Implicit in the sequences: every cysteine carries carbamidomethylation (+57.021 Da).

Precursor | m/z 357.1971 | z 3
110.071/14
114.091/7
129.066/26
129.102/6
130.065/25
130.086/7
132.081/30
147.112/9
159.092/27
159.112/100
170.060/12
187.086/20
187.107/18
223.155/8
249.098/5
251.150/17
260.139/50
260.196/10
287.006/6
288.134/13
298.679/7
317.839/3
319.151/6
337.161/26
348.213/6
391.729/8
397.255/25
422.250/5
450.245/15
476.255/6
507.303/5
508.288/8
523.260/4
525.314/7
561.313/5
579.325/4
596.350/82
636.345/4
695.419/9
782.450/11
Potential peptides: {"TWSVAQHLK": "99%"}
Chemical formula: C49H76N14O13
Calculated mass: 1068.5716 Da
Mass error: -2.0 ppm
Explained intensity: 76%
Measured neutral mass: 1068.569 Da
Residues whose order the peaks leave open: T1-W2
Peak annotations: 147.112 = y1; 260.196 = y2; 397.255 = y3; 525.314 = y4; 596.350 = y5; 298.679 = y5++; 695.419 = y6; 348.213 = y6++; 782.450 = y7; 391.729 = y7++; 288.134 = b2; 129.102 = y1-H2O; 130.086 = y1-NH3; 507.303 = y4-H2O; 508.288 = y4-NH3; 579.325 = y5-NH3; 476.255 = y8-NH3++; 260.139 = a2; 159.112 = SV-CO internal; 187.107 = SV internal; 223.155 = HL-CO internal; 251.150 = HL internal; 337.161 = AQH internal; 450.245 = AQHL internal; 110.071 = Imm-H; 159.092 = Imm-W

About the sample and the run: Organism(s): Homo sapiens. Note that fragmentation was by HCD.